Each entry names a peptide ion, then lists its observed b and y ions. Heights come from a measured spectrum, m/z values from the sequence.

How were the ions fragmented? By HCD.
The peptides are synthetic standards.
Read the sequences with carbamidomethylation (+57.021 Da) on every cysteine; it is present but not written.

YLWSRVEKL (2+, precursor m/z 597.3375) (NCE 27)
132.102, 3 "y1"
260.197, 12 "y2"
277.155, 25 "b2"
459.264, 22 "y7^2"
463.234, 4 "b3"
515.806, 13 "y8^2"
531.790, 7 "b8^2"
731.441, 25 "y6"
805.436, 5 "b6"
917.520, 100 "y7"
934.478, 33 "b7"
1030.604, 10 "y8"
1062.573, 4 "b8"

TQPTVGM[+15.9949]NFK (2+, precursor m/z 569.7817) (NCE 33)
147.113, 6 "y1"
230.114, 100 "b2"
294.181, 4 "y2"
408.224, 8 "y3"
455.229, 66 "y8^2"
555.260, 4 "y4"
612.281, 30 "y5"
711.349, 27 "y6"
812.397, 24 "y7"
909.450, 93 "y8"

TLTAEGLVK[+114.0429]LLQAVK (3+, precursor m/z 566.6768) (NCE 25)
147.113, 6 "y1"
215.139, 22 "b2"
246.181, 2 "y2"
316.187, 2 "b3"
317.218, 4 "y3"
445.277, 6 "y4"
457.295, 7 "y7^2"
506.829, 4 "y8^2"
558.361, 7 "y5"
591.882, 4 "y10^2"
656.403, 7 "y11^2"
671.445, 9 "y6"
686.372, 2 "b7"
691.922, 11 "y12^2"
742.446, 100 "y13^2"
785.440, 1 "b8"
798.988, 4 "y14^2"
913.583, 7 "y7"
1012.651, 4 "y8"
1182.757, 2 "y10"

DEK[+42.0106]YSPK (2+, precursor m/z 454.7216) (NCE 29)
147.113, 23 "y1"
244.166, 77 "y2"
245.077, 26 "b2"
331.198, 58 "y3"
332.687, 18 "y5^2"
415.182, 36 "b3"
494.261, 74 "y4"
664.366, 100 "y5"
793.409, 1 "y6"

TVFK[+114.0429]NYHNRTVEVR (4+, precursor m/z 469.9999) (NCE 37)
175.119, 28 "y1"
201.123, 12 "b2"
274.187, 21 "y2"
337.521, 2 "y8^3"
403.230, 4 "y3"
437.249, 15 "y7^2"
492.257, 5 "b11^3"
502.298, 4 "y4"
505.778, 22 "y8^2"
559.625, 5 "y12^3"
587.310, 31 "y9^2"
603.346, 9 "y5"
644.331, 100 "y10^2"
737.881, 5 "b11^2"
765.400, 22 "y11^2"
838.934, 4 "y12^2"

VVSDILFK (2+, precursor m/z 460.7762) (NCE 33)
147.113, 16 "y1"
199.144, 25 "b2"
286.176, 1 "b3"
294.181, 59 "y2"
407.265, 28 "y3"
520.349, 22 "y4"
635.376, 6 "y5"
722.408, 100 "y6"
821.477, 28 "y7"

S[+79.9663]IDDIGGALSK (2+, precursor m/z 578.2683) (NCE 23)
147.113, 8 "y1"
234.145, 10 "y2"
281.090, 6 "b2"
347.229, 6 "y3"
475.287, 15 "y5"
511.144, 7 "b4"
532.309, 100 "y6"
624.228, 3 "b5"
645.393, 16 "y7"
760.420, 19 "y8"
875.447, 57 "y9"

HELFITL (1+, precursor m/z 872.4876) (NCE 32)
233.150, 6 "y2"
267.109, 100 "b2"
380.193, 70 "b3"
527.261, 79 "b4"
640.345, 35 "b5"
741.393, 10 "b6"

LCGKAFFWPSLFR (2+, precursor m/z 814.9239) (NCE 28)
175.119, 10 "y1"
274.122, 43 "b2"
322.187, 3 "y2"
331.143, 11 "b3"
459.238, 21 "b4"
522.303, 8 "y4"
530.276, 44 "b5"
619.356, 90 "y5"
649.856, 17 "y10^2"
677.344, 33 "b6"
678.367, 52 "y11^2"
758.382, 53 "y12^2"
805.436, 71 "y6"
824.412, 30 "b7"
952.504, 65 "y7"
1010.492, 35 "b8"
1099.572, 81 "y8"
1107.544, 3 "b9"
1170.609, 100 "y9"
1298.704, 5 "y10"
1307.661, 4 "b11"
1355.726, 41 "y11"

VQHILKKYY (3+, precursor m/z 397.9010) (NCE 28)
182.081, 36 "y1"
228.134, 18 "b2"
345.145, 35 "y2"
357.713, 9 "y5^2"
365.193, 35 "b3"
414.255, 9 "y6^2"
424.279, 9 "b7^2"
473.239, 24 "y3"
478.277, 11 "b4"
482.784, 100 "y7^2"
505.811, 5 "b8^2"
546.814, 47 "y8^2"
591.361, 2 "b5"
601.334, 20 "y4"
714.419, 18 "y5"
827.503, 13 "y6"